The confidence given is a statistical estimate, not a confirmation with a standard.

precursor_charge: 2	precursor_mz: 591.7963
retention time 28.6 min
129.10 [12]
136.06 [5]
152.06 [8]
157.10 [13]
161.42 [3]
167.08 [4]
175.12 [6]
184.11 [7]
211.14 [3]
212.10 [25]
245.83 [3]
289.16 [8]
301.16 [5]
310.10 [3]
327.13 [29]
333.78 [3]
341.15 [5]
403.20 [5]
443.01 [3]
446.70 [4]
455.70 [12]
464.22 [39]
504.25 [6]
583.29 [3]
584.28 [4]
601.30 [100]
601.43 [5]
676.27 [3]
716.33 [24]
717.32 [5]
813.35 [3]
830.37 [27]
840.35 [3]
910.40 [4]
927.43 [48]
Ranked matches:
- VGVPNDPTNGGR [99%]
PTMs: none | Elemental formula: C48H79N17O18 | Monoisotopic mass: 1181.5789 Da | Precursor error: -0.7 ppm | Intensity explained: 87% | Backbone bonds with an ion: 9 of 11 | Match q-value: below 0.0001 | Protein match: DL-methionine transporter subunit periplasmic-binding component of ABC superfamily (metQ, Q1LQF4) | Stretches of unproven order: V1-G2
Annotated peaks: y6 601.30, y9 927.43, y9++ 464.22, internal-PND 327.13, y8 830.37, internal-PN 212.10, y7 716.33, b2 157.10, a2 129.10, y9-NH3++ 455.70, y3 289.16, internal-PN-CO 184.11, y5 504.25, y1 175.12, y4 403.20, y6++ 301.16, y9-NH3 910.40, y6-NH3 584.28, y8-NH3 813.35, precursor-NH3++ 583.29

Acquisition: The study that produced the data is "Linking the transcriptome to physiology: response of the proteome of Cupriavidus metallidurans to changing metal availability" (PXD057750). Sample source (organism): Cupriavidus metallidurans CH34. Conditions of this sample: medium: Tris-buffered mineral salt medium with sodium gluconate. Proteolytic enzyme: trypsin. MS instrument: Orbitrap Exploris 480 | fragmentation: HCD.